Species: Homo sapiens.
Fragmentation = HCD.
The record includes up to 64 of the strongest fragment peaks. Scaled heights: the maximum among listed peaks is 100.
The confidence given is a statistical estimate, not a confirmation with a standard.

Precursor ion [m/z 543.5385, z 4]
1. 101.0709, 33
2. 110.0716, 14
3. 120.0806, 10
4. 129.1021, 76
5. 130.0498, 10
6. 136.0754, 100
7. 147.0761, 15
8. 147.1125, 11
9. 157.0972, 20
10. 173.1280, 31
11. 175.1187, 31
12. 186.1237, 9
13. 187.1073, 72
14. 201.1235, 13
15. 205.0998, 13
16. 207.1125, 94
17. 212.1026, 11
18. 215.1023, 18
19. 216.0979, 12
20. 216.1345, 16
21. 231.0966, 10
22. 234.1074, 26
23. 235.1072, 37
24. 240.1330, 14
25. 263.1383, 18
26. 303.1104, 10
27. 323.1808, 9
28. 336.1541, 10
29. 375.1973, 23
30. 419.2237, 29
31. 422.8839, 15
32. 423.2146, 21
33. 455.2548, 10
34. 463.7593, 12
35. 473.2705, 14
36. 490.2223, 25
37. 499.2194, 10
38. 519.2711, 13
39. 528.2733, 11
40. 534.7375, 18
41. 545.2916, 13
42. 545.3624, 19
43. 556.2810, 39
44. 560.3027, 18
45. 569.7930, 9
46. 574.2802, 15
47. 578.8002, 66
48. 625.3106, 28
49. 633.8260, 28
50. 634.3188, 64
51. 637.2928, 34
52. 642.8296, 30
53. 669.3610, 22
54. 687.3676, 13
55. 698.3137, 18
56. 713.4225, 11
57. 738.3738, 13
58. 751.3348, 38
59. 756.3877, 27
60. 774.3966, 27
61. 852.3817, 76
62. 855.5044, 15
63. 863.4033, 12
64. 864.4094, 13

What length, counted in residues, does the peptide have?
Residues: 20.

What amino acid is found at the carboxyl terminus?
Glutamine (Q)

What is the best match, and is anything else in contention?
DVSKGSISIQTEEKIHGKSQ
Estimated confidence: 99%

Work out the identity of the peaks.
147.0761	y1
234.1074	y2
419.2237	y4
556.2810	y5
669.3610	y6
463.7593	y8(2+)
528.2733	y9(2+)
578.8002	y10(2+)
642.8296	y11(2+)
215.1023	b2
574.2802	b6
687.3676	b7
774.3966	b8
130.0498	y1-NH3
216.0979	y2-H2O
519.2711	y9-H2O(2+)
569.7930	y10-H2O(2+)
633.8260	y11-H2O(2+)
634.3188	y11-NH3(2+)
756.3877	b8-H2O
187.1073	a2
323.1808	int HGK
101.0709	Q immonium
110.0716	H immonium

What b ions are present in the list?
b2, b6, b7 and b8.

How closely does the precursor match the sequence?
That is an error of +0.9 ppm, since the calculated m/z is 543.5380.

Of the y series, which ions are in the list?
y1, y2, y4, y5, y6, y8, y9, y10 and y11.

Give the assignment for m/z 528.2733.
m/z 528.2733 represents y9(2+), namely the last 9 residues (EEKIHGKSQ), charge 2+.